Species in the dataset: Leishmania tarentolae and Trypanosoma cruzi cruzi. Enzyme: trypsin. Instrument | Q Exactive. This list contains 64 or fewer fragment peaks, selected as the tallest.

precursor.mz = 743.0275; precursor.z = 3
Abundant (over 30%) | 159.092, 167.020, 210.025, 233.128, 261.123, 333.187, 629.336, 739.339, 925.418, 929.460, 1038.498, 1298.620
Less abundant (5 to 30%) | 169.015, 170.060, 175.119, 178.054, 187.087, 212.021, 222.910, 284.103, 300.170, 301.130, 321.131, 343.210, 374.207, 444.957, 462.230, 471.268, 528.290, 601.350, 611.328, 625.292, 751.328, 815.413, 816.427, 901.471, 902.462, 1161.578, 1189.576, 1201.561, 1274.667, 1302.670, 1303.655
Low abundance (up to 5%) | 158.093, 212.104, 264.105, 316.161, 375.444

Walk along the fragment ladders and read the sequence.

The precursor's neutral mass is 2226.061 Da, given m/z 743.0275 and charge 3+.

y ladder, starting at 19.018 for water plus a proton, read from the C-terminus:
y1 175.119: +156.101 = R
y3 333.187: +158.068 = tentatively A + S, or G + T, order unknown
y4 462.230: +129.043 = E
y5 625.292: +163.062 = Y
y6 739.339: +114.047 = N
y7 925.418: +186.079 = W
y8 1038.498: +113.080 = L/I
y9 1201.561: +163.063 = Y
y10 1298.620: +97.059 = P
The gap from the last y ion to the whole peptide (MH+) is 928.45, which corresponds to an unresolved gap

b series read N-terminus first; origin at a proton (1.007):
b? 343.210: +342.203 = an unresolved gap
b? 471.268: +128.058 = Q
b? 528.290: +57.022 = G
b? 629.336: +101.046 = T
b? 815.413: +186.077 = W
b? 929.460: +114.047 = N
b? 1189.576: +260.116 = tentatively L/I + M(+15.99), or P + Y, order unknown
b? 1302.670: +113.094 = L/I

These singly charged ions give only part of the sequence: [342.203 Da]QGTWNPYLWNYE[158.068 Da]R. L is written for L/I.

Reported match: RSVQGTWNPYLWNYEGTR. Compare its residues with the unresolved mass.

The gap of 342.203 is RSV, calculated 342.202.
The gap of 158.068 is GT, calculated 158.069.
Whole peptide: calculated 2226.061 Da, measured 2226.061.

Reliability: 99%
Fragment matches: {"y1+ +R": 175.12, "y3+ +GT": 333.19, "y4+ +E": 462.23, "y5+ +Y": 625.29, "y6+ +N": 739.34, "y7+ +W": 925.42, "y8+ +L": 1038.50, "y9+ +Y": 1201.56, "y10+ +P": 1298.62, "b3+ +RSV": 343.21, "b4+ +Q": 471.27, "b5+ +G": 528.29, "b6+ +T": 629.34, "b7+ +W": 815.41, "b8+ +N": 929.46, "b10+ +PY": 1189.58, "b11+ +L": 1302.67, "y1-NH3+": 158.09, "y3-NH3+": 316.16, "b6-H2O+": 611.33, "a8+": 901.47, "a10+": 1161.58, "a11+": 1274.67, "internal-NP": 212.10, "internal-PY-CO": 233.13, "internal-PY": 261.12, "internal-LW": 300.17, "internal-WN": 301.13, "internal-PYL": 374.21, "imm W": 159.09}